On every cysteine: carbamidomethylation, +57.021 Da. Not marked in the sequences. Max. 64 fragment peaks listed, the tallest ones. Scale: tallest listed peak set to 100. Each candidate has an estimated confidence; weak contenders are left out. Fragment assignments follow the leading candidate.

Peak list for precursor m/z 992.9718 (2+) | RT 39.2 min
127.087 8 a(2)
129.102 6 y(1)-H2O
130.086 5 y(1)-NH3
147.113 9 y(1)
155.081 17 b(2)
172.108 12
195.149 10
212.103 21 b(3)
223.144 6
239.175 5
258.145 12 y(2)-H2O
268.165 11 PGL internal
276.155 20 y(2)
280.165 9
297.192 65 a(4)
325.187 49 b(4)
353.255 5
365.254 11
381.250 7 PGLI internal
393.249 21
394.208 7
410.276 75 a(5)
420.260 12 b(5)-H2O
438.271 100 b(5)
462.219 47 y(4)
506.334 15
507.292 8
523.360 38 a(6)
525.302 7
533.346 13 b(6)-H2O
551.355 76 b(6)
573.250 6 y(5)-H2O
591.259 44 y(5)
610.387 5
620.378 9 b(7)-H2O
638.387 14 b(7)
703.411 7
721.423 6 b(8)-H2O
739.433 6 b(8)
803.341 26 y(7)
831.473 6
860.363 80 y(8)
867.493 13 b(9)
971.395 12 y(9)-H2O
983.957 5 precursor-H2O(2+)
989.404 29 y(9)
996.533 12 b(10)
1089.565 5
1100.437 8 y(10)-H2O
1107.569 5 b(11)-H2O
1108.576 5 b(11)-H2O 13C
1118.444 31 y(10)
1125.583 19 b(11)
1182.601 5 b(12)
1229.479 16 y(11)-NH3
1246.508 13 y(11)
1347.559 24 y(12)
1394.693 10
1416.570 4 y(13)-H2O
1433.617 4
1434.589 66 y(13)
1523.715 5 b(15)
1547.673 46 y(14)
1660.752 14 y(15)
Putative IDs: {"GPGLIISTQEQ(deam)GPDEGEEK": "95%"}
Modified residues: deamidation on Q11; Formula: C83H133N21O35; Calculated mass: 1983.9273 Da; Mass error: +0.9 ppm; Precursor neutral mass: 1983.929 Da; Residues whose order the peaks leave open: G1-P2, P13-D14, G16-E17

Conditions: Sample organism: Homo sapiens. enzyme=trypsin. Fragmented by HCD.